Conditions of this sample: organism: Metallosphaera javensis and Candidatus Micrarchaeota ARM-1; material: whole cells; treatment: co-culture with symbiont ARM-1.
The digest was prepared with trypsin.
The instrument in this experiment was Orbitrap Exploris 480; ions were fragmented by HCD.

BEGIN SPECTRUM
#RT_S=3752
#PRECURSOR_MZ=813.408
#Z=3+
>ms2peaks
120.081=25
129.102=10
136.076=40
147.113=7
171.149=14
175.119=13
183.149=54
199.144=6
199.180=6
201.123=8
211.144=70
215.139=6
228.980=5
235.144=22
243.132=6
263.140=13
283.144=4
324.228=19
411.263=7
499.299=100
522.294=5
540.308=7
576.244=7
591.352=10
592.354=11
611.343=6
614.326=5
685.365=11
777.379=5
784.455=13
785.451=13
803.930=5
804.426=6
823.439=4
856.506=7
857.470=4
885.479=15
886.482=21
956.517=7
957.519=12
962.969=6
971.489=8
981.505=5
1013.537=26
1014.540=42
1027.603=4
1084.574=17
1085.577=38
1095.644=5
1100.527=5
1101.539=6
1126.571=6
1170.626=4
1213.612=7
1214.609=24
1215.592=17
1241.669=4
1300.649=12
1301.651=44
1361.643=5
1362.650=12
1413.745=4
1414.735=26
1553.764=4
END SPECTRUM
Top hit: VVSN(deam)IEEISEQDLGHAALVEER [0.40]
Ions assigned: 171.149 -> a2+; 175.119 -> y1+; 199.144 -> b2+; 777.379 -> y14++; 962.969 -> y17++; 981.505 -> y9+; 1101.539 -> b10+; 1553.764 -> y14+